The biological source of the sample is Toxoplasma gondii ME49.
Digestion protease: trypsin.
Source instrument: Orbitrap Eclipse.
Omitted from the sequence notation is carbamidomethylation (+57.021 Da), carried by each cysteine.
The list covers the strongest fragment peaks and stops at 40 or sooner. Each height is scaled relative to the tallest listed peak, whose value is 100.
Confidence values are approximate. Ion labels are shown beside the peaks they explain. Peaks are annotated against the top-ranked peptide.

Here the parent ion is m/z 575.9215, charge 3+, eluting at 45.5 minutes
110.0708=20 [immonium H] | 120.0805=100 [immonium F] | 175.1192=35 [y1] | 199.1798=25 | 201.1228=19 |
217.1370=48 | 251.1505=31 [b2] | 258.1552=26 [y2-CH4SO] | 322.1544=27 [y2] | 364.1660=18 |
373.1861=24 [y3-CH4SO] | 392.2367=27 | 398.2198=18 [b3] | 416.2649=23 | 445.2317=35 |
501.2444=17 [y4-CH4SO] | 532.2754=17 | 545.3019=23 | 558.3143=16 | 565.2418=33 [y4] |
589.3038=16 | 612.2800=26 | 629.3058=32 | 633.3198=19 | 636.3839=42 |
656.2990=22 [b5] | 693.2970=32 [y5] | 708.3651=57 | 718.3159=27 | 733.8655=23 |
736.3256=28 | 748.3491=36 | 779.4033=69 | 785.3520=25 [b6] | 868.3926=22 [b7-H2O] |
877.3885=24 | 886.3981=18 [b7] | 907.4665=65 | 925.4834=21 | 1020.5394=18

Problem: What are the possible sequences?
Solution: LHFEEETFQQDM(ox)R (0.99)
Looks chimeric with: MLQAYEAVAR/2 at m/z 576.30, with y4 416.2649, y5 545.3019, y6 708.3651, y7 779.4033, y8 907.4665